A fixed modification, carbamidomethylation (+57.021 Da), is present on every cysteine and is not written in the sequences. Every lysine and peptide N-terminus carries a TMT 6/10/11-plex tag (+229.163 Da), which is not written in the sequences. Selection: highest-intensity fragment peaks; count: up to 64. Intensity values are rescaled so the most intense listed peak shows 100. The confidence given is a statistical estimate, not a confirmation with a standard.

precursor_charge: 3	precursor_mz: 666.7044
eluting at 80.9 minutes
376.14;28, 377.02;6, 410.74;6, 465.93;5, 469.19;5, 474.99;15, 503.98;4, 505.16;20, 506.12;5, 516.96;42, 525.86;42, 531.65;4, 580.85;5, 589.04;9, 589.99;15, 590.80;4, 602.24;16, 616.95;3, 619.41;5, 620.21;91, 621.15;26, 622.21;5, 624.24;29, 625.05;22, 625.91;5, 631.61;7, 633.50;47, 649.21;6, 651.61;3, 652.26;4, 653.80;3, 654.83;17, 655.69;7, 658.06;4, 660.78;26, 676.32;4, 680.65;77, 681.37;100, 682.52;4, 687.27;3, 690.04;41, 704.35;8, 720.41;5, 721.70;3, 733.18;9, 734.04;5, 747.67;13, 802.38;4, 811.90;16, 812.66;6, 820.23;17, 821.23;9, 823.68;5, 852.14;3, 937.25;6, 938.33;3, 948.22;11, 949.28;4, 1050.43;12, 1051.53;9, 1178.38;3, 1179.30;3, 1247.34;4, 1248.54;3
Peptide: LFVSCTIQSIDEK (99%)
PTMs: only the fixed ones | Theoretical neutral mass: 1997.0909 Da | Bond coverage: 8 of 12 | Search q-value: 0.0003 | Source protein: Acyl-coenzyme A thioesterase THEM4 (Them4, Q3UUI3) | Protein positions: 198-210 | Species: Mus musculus | Observed mass: 1997.091 Da | Order taken from the database: L1-S4, C5-T6
Annotation: 376.14 (y1), 505.16 (y2), 620.21 (y3), 733.18 (y4), 820.23 (y5), 410.74 (y5²⁺), 474.99 (y6²⁺), 676.32 (b4), 469.19 (b6²⁺), 1050.43 (b7), 525.86 (b7²⁺), 589.99 (b8²⁺), 633.50 (b9²⁺), 690.04 (b10²⁺), 747.67 (b11²⁺), 811.90 (b12²⁺), 602.24 (y3-H2O), 802.38 (y5-H2O), 516.96 (b7-H2O²⁺), 624.24 (b9-H2O²⁺), 680.65 (b10-H2O²⁺), 660.78 (precursor-H2O³⁺), 377.02 (y1 isotope), 506.12 (y2 isotope), 621.15 (y3 isotope), 734.04 (y4 isotope), 821.23 (y5 isotope), 1051.53 (b7 isotope)

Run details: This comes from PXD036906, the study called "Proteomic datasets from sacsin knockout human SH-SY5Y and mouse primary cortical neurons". This sample is of Mus musculus origin. Digestion of the proteins employed trypsin. How were the ions fragmented? By CID. MS2 resolution: low (0.5 m/z tolerance).